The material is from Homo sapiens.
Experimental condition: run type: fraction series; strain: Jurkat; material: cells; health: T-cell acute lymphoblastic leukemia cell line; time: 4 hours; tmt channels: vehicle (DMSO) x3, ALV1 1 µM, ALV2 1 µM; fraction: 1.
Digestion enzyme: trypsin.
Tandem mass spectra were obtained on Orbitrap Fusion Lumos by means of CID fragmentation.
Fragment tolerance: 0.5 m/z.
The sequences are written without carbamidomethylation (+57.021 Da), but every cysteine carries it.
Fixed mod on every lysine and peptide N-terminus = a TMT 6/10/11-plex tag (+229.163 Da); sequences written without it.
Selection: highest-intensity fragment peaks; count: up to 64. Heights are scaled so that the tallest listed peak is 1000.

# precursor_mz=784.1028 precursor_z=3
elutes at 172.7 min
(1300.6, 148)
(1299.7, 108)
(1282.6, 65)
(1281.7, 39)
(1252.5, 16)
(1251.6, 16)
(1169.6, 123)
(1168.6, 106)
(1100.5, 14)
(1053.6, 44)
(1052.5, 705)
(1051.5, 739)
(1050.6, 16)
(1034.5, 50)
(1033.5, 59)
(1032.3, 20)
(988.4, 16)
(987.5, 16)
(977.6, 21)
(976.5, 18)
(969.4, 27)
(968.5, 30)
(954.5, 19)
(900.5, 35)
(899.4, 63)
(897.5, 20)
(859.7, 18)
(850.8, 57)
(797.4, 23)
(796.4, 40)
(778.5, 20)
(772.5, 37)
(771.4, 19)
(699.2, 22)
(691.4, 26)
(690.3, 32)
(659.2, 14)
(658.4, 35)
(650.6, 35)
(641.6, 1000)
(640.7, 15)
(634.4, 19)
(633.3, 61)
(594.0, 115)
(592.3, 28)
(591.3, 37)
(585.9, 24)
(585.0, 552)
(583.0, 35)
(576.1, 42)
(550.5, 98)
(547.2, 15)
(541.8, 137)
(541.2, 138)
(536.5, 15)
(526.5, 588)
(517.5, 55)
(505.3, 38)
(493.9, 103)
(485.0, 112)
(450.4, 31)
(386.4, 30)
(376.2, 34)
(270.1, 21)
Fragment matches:
y1 376.2
b7^2+ 493.9
y2 505.3
y7^2+ 526.5
b8-H2O^2+ 541.2
b8^2+ 550.5
y8^2+ 583.0
b9-H2O^2+ 585.0
b9^2+ 594.0
y3 633.3
y3 M+1 634.4
b10-H2O^2+ 641.6
b4 658.4
b4 M+1 659.2
b5 771.4
y4 796.4
y4 M+1 797.4
b6 899.4
b6 M+1 900.5
y6 954.5
b7-H2O 968.5
y7-H2O 1033.5
y7 1051.5
b9-H2O 1168.6
b9-NH3 1169.6
y9 1251.6
y9 M+1 1252.5
b10-H2O 1281.7
b10-NH3 1282.6
b10 1299.7
Rank 1: DLAELQSLSIPGTYQEK (prob. 0.99)
Share of listed intensity explained: 69%
Bond coverage: 12 of 16
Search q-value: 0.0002
Protein: Centrosomal protein of 72 kDa (CEP72, Q9P209)
Residues: 26-42